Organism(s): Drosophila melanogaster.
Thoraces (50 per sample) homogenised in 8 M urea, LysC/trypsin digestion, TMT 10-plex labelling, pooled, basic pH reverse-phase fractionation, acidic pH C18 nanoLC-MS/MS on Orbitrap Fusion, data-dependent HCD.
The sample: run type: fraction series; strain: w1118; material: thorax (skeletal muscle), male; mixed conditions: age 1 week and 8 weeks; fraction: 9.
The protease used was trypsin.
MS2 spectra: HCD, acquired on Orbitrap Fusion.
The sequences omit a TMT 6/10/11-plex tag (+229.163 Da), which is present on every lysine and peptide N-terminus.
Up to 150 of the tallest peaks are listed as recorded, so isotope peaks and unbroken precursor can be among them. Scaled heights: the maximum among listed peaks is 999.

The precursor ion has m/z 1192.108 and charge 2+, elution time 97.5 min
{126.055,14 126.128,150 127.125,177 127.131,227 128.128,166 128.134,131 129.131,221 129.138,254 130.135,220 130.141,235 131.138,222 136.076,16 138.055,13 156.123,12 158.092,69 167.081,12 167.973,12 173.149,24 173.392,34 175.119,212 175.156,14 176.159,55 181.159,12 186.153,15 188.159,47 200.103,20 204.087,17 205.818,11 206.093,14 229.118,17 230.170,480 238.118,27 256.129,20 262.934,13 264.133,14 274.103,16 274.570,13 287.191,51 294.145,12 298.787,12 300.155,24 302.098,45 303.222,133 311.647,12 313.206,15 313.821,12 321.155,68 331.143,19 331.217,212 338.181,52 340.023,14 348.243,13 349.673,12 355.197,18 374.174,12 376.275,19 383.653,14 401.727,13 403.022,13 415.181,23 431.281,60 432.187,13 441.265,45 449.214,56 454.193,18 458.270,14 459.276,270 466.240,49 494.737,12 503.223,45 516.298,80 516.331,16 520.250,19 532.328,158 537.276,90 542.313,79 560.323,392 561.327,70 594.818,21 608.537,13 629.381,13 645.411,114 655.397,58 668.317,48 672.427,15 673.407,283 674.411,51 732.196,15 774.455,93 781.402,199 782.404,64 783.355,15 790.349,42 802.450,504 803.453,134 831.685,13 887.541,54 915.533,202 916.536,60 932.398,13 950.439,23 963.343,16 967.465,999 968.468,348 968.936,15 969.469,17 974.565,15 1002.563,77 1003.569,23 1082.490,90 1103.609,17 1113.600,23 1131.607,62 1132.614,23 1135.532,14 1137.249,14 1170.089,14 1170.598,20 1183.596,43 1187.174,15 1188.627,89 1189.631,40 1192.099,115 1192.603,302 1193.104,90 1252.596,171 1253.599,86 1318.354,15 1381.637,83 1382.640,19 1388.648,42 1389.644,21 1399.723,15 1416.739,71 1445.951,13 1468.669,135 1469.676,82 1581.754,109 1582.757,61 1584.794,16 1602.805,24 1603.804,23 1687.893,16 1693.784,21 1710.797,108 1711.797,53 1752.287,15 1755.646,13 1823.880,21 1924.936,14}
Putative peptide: TQTIELSEGLDGELMAQYR
Match confidence: confident, 99%
Other contenders: nothing close
Theoretical neutral mass: 2382.1940 Da
Matched intensity: 89%
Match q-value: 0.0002
Organism: Drosophila melanogaster
Measured neutral mass: 2382.201 Da
Residues the ladder does not order: G12-E13
Assigned peaks: y(8) 967.465, b(5) 802.450, intact tag 230.170, b(3) 560.323, y(8) M+1 968.468, precursor 2+ M+1 1192.603, b(4) 673.407, b(2) 459.276, tag reporter 129.138, tag reporter 130.141, tag reporter 127.131, tag reporter 131.138, tag reporter 129.131, tag reporter 130.135, b(1) 331.217, y(1) 175.119, b(6) 915.533, y(6) 781.402, tag reporter 127.125, y(11) 1252.596, tag reporter 128.128, a(3) 532.328, tag reporter 126.128, y(13) 1468.669, b(5) M+1 803.453, a(1) 303.222, tag reporter 128.134, precursor 2+ 1192.099, a(4) 645.411, y(14) 1581.754, y(15) 1710.797, a(5) 774.455, precursor 2+ M+2 1193.104, y(4) 537.276, y(9) 1082.490, b(9) 1188.627, y(11) M+1 1253.599, y(12) 1381.637, y(13) M+1 1469.676, b(3)-H2O 542.313, b(7) 1002.563, b(11) 1416.739, b(3) M+1 561.327, y(1)-NH3 158.092, y(2)-NH3 321.155, y(6) M+1 782.404, b(8) 1131.607, y(14) M+1 1582.757, a(2) 431.281, b(6) M+1 916.536, b(4)-H2O 655.397, y(3)-NH3 449.214, a(6) 887.541, y(15) M+1 1711.797, y(2) 338.181, b(4) M+1 674.411, y(3) 466.240, y(5) 668.317, b(2)-H2O 441.265, int. DGE 302.098, precursor-NH3 2+ 1183.596, b(9) M+1 1189.631, b(13) 1602.805, int. EGL 300.155, int. EGLD 415.181, b(8)-H2O 1113.600, y(8)-NH3 950.439, b(8) M+1 1132.614, b(13) M+1 1603.804, b(7) M+1 1003.569, y(15)-NH3 1693.784, y(16) 1823.880, int. AQ 200.103, y(12) M+1 1382.640, int. MAQ 331.143, y(4)-NH3 520.250, y(8) M+2 969.469, a(8) 1103.609, int. LD 229.118, b(13)-H2O 1584.794, int. SEG 274.103, Y immonium 136.076, a(7) 974.565, b(11)-NH3 1399.723, y(17) 1924.936, int. ELM 374.174